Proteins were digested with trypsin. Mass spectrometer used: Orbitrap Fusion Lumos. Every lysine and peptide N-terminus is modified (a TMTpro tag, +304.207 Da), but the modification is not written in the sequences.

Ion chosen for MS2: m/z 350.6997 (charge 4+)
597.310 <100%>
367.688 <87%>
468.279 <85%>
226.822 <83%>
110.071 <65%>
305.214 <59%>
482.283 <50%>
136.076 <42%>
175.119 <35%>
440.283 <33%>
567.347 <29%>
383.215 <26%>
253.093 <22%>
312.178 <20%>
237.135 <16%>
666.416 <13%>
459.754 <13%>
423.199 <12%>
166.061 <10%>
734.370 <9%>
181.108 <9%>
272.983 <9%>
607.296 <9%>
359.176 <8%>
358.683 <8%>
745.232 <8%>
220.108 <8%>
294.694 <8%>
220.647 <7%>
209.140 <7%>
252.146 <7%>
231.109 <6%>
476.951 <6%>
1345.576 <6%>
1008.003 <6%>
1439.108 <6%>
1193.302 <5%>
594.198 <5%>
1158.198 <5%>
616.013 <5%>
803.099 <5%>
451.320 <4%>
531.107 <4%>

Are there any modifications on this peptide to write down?
Yes, the following: deamidation on N5.

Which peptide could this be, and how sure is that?
- YVVHN(deam)VAHR, probability 0.99

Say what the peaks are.
597.310 [y5] | 367.688 [y6^2+] | 468.279 [b1] | 110.071 [imm(H)] | 305.214 [intact tag] | 482.283 [y4] | 136.076 [imm(Y)] | 175.119 [y1] | 440.283 [a1] | 567.347 [b2] | 383.215 [y3] | 253.093 [HN(deam) internal] | 312.178 [y2] | 237.135 [VH internal] | 666.416 [b3] | 459.754 [b5^2+] | 423.199 [HN(deam)VA internal] | 734.370 [y6] | 359.176 [y6-NH3^2+] | 209.140 [VH-CO internal]

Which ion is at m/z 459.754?
m/z: 459.754 | Ion: b5^2+ | Description: the first 5 residues (YVVHN), charge 2+